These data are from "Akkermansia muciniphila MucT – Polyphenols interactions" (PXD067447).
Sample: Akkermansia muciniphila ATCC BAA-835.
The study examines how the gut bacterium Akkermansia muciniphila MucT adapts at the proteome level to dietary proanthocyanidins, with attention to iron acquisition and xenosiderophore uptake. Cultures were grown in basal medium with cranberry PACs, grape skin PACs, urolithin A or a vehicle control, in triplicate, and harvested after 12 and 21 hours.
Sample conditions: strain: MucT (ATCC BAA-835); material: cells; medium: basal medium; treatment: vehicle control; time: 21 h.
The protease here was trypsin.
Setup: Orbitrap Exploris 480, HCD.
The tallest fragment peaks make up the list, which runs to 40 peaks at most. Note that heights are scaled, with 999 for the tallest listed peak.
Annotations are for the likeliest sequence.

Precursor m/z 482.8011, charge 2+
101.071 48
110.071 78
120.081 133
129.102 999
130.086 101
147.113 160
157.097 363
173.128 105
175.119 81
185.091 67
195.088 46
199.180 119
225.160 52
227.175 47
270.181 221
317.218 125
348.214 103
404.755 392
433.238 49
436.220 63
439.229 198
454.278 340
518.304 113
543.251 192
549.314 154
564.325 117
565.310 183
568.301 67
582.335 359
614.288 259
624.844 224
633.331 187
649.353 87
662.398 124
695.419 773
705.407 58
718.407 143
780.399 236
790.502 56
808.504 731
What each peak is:
* 147.113 = y1
* 317.218 = y3
* 454.278 = y4
* 582.335 = y5
* 695.419 = y6
* 348.214 = y6 2+
* 808.504 = y7
* 404.755 = y7 2+
* 157.097 = b2
* 270.181 = b3
* 705.407 = b7
* 130.086 = y1-NH3
* 565.310 = y5-NH3
* 129.102 = a2
* 195.088 = int. HG
* 199.180 = int. LL-CO
* 227.175 = int. LL
* 101.071 = immonium Q
* 110.071 = immonium H
Ranked matches: {"GVLLQHGIK": "almost certain"}
Calculated monoisotopic mass: 963.5866 Da; Matched intensity: 66%; Cleavages seen: 7 of 8; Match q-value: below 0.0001; From protein: HNH Cas9-type domain-containing protein (Amuc_2010, B2UP49); Protein positions: 240-248; Measured neutral mass: 963.588 Da; Residues the ladder does not order: G1-V2